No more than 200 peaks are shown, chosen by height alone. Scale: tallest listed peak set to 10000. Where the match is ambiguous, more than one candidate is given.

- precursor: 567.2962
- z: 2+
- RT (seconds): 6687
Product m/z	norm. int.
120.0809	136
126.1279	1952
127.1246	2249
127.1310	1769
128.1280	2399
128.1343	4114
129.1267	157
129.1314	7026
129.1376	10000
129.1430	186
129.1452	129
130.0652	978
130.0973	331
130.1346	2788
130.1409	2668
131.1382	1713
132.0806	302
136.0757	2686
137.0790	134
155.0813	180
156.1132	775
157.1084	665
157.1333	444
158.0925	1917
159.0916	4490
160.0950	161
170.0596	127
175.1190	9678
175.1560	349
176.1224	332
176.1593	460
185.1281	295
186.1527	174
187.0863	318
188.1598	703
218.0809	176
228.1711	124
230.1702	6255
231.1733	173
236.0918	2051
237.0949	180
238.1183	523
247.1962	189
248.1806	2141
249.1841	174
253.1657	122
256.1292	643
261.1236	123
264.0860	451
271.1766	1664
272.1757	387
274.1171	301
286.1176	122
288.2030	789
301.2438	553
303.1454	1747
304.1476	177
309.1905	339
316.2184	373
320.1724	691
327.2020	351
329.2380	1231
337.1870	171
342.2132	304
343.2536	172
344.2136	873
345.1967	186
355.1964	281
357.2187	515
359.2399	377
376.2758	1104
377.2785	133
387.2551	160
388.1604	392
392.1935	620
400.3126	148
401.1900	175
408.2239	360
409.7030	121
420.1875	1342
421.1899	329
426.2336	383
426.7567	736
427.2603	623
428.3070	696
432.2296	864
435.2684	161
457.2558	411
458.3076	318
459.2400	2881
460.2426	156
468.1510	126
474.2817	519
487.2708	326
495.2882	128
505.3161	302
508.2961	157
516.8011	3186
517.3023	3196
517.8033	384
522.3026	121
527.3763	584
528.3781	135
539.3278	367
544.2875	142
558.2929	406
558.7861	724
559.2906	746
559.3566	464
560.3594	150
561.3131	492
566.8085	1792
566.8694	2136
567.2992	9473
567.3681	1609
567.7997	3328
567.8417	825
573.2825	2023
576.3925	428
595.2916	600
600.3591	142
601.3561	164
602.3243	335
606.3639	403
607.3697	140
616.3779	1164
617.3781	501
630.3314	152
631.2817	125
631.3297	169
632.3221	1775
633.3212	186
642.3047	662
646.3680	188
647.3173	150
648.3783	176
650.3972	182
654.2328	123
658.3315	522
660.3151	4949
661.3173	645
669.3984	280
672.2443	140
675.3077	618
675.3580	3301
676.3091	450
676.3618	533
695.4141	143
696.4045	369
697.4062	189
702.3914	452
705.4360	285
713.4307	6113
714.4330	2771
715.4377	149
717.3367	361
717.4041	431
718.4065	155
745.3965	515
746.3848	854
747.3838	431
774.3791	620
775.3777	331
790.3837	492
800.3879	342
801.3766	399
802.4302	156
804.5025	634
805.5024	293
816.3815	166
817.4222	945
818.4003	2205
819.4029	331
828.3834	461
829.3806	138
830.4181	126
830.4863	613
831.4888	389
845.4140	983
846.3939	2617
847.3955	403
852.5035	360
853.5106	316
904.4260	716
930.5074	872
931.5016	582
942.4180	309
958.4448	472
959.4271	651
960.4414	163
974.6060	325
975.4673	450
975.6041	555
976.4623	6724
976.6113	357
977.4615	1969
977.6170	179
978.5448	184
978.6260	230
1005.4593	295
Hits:
1) [+229.1629]-NDNSWIR: confident
Modified residues: a TMT 6/10/11-plex tag on the N-terminus; Elemental formula: C46[13C]4H77N14[15N]O15; Precursor error: -4.4 ppm; Share of listed intensity explained: 54%; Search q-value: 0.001; Protein match: LIM domain only protein 7 (LMO7, Q8WWI1); Protein positions: 1482-1488; Taxon: Homo sapiens; Measured neutral mass: 1132.578 Da; Termini: one end was not made by the enzyme
Peak assignments: 126.1279: reporter | 127.1246: reporter | 127.1310: reporter | 128.1280: reporter | 128.1343: reporter | 129.1267: reporter | 129.1314: reporter | 129.1376: reporter | 129.1430: reporter | 129.1452: reporter | 130.1346: reporter | 130.1409: reporter | 131.1382: reporter | 157.1084: y1-H2O | 158.0925: y1-NH3 | 159.0916: imm(W) | 160.0950: imm(W) isotope | 175.1190: y1 | 176.1224: y1 isotope | 230.1702: cleaved tag | 231.1733: cleaved tag isotope | 271.1766: y2-NH3 | 288.2030: y2 | 316.2184: a1 | 344.2136: b1 | 388.1604: internal-NSW | 457.2558: y3-NH3 | 459.2400: b2 | 460.2426: b2 isotope | 474.2817: y3 | 544.2875: y4-NH3 | 558.2929: precursor-H2O^2 | 558.7861: precursor-NH3^2 | 559.2906: precursor-NH3^2 isotope | 561.3131: y4 | 567.2992: precursor^2 | 567.7997: precursor^2 isotope | 573.2825: b3 | 632.3221: a4 | 633.3212: a4 isotope | 642.3047: b4-H2O | 658.3315: y5-NH3 | 660.3151: b4 | 661.3173: b4 isotope | 675.3580: y5 | 676.3618: y5 isotope | 790.3837: y6 | 818.4003: a5 | 819.4029: a5 isotope | 828.3834: b5-H2O | 829.3806: b5-H2O isotope | 846.3939: b5 | 847.3955: b5 isotope

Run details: Sample source (organism): Homo sapiens. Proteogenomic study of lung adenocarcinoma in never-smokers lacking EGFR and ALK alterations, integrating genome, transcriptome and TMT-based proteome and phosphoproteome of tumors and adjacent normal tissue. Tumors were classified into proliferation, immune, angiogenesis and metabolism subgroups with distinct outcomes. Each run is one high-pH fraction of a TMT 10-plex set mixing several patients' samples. Sample details: material: lung tissue; clinical group: never-smoker lung adenocarcinoma without EGFR or ALK alteration; extract: tryptic peptides, high-pH reversed-phase fraction, global proteome; fraction: 7. For digestion, trypsin was used. Fragment spectra were generated by HCD and measured on Q Exactive.